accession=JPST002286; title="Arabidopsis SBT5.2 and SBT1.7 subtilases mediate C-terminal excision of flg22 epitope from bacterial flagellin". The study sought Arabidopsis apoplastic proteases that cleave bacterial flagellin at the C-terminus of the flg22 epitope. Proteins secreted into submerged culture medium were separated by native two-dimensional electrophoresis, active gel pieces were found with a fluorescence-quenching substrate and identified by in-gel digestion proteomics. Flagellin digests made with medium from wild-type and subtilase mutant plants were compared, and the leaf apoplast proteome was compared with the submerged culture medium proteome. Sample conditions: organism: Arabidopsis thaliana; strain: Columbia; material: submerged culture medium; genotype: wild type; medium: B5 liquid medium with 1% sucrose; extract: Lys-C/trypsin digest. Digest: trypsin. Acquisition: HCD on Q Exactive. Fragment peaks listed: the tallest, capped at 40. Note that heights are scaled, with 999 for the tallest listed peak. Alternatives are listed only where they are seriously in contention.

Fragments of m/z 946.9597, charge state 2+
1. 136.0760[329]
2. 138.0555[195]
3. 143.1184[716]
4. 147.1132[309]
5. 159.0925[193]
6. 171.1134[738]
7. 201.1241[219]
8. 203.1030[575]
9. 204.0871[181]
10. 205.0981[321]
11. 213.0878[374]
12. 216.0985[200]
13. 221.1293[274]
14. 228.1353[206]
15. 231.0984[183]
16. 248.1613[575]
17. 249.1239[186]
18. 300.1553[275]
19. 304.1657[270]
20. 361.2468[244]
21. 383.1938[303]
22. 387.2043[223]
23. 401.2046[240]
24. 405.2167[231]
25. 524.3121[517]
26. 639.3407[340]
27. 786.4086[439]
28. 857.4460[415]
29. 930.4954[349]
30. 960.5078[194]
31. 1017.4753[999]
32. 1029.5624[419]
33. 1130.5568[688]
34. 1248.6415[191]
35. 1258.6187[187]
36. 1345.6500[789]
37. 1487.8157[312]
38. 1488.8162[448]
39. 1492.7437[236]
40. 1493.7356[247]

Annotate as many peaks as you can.
y1+ +K at 147.1132, y2+ +T at 248.1613, y3+ +I at 361.2468, y4+ +Y at 524.3121, y5+ +D at 639.3407, y6+ +F at 786.4086, y7+ +A at 857.4460, y8+ +C[Carbamidomethyl] at 1017.4753, y9+ +L at 1130.5568, y10+ +Q at 1258.6187, y11+ +S at 1345.6500, b2+ +GL at 171.1134, b3+ +E at 300.1553, b4+ +T at 401.2046, b4-H2O+ at 383.1938, a2+ at 143.1184, internal ET-CO at 203.1030, internal ET-H2O at 213.0878, internal SQ at 216.0985, internal TF-CO at 221.1293, internal ET at 231.0984, internal TF at 249.1239, imm Y at 136.0760

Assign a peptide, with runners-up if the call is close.
GLETFSQLC[Carbamidomethyl]AFDYITK
P(correct): 0.99

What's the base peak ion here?
The m/z 1017.4753 peak is y8+, meaning the last 8 residues (CAFDYITK), charge 1+.

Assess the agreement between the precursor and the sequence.
Error in ppm: +1.2 (calculated m/z 946.9586).

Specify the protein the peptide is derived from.
Beta-hexosaminidase 1 (HEXO1, A7WM73, Arabidopsis thaliana), residues 153 to 168.